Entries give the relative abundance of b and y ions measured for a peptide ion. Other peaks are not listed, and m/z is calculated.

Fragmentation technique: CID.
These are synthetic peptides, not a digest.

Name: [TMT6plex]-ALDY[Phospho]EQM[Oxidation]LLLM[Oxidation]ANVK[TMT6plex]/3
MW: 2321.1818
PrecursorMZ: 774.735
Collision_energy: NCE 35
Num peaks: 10
376.276 8 y1
475.344 2 y2
573.860 1 y8^2+
589.387 5 y3
660.424 4 y4
711.406 100 y10^2+
807.460 3 y5
920.544 2 y6
1011.498 1 y14^2+
1402.653 1 b9

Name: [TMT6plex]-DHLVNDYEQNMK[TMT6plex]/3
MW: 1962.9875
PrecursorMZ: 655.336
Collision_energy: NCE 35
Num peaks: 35
298.174 5 b3^2+
311.183 2 y3^2+
345.197 4 b1
347.708 6 b4^2+
375.212 10 y4^2+
376.276 66 y1
404.729 13 b5^2+
439.734 2 y5^2+
462.243 77 b6^2+
482.256 10 b2
507.316 44 y2
521.265 8 y6^2+
543.775 31 b7^2+
578.779 5 y7^2+
595.340 22 b3
608.296 100 b8^2+
621.359 58 y3
635.800 15 y8^2+
672.325 57 b9^2+
685.335 3 y9^2+
694.409 31 b4
729.347 88 b10^2+
741.877 3 y10^2+
749.418 35 y4
794.867 63 b11^2+
808.451 7 b5
810.406 5 y11^2+
878.460 21 y5
923.478 13 b6
1041.524 5 y6
1086.542 8 b7
1156.551 4 y7
1215.584 10 b8
1270.594 2 y8
1343.643 2 b9

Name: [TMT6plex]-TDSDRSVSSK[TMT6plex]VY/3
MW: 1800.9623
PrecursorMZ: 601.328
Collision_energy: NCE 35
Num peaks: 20
281.150 2 y2
331.218 3 b1
402.706 17 b5^2+
446.245 55 b2
495.756 6 b7^2+
533.277 5 b3
539.272 4 b8^2+
577.840 100 y8^2+
582.788 2 b9^2+
635.354 1 y9^2+
638.407 4 y3
648.304 41 b4
678.870 72 y10^2+
725.440 10 y4
736.383 9 y11^2+
761.417 1 b10^2+
804.405 1 b5
812.472 18 y5
911.540 5 y6
998.572 12 y7

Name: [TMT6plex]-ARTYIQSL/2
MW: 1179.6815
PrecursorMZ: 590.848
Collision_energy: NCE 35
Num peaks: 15
219.134 11 y2
301.207 2 b1
347.193 7 y3
361.213 7 b4^2+
417.755 12 b5^2+
457.308 4 b2
460.277 12 y4
481.785 100 b6^2+
525.301 95 b7^2+
558.356 11 b3
721.419 9 b4
834.503 20 b5
880.489 2 y7
962.562 20 b6
1049.594 2 b7

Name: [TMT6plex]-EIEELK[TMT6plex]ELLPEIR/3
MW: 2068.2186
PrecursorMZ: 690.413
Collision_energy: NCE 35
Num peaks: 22
288.203 56 y2
359.213 8 b1
472.297 5 b2
514.298 14 y4
601.339 16 b3
613.887 5 y8^2+
627.382 6 y5
665.387 31 b7^2+
670.429 18 y9^2+
730.382 13 b4
734.950 8 y10^2+
740.466 11 y6
778.471 97 b9^2+
799.472 6 y11^2+
826.997 5 b10^2+
843.466 4 b5
856.014 16 y12^2+
869.509 7 y7
891.519 100 b11^2+
948.061 19 b12^2+
1442.851 2 b8
1555.935 2 b9

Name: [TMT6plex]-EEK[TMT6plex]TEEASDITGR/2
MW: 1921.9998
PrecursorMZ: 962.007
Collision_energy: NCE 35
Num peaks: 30
333.188 3 y3
359.213 6 b1
446.272 69 y4
488.255 7 b2
561.299 5 y5
602.827 3 b6^2+
648.331 6 y6
681.861 3 b8^2+
718.383 29 y11^2+
719.368 44 y7
739.375 47 b9^2+
782.904 46 y12^2+
795.917 12 b10^2+
845.513 15 b3
846.441 13 b11^2+
848.411 22 y8
874.951 18 b12^2+
946.561 11 b4
977.453 8 y9
1075.604 21 b5
1078.501 15 y10
1204.646 33 b6
1275.683 11 b7
1362.715 6 b8
1435.759 15 y11
1477.742 100 b9
1564.802 8 y12
1590.826 7 b10
1691.874 3 b11
1748.895 12 b12

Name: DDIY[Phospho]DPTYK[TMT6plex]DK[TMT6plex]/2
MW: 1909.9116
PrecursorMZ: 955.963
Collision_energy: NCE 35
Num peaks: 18
376.276 19 y1
491.303 4 y2
605.366 100 y6^2+
662.879 4 y7^2+
702.202 2 b5
784.394 6 y8^2+
799.255 1 b6
840.936 38 y9^2+
848.561 6 y3
898.450 50 y10^2+
900.302 3 b7
1011.624 4 y4
1063.366 1 b8
1112.672 1 y5
1209.724 6 y6
1420.624 3 b9
1535.650 10 b10
1567.781 2 y8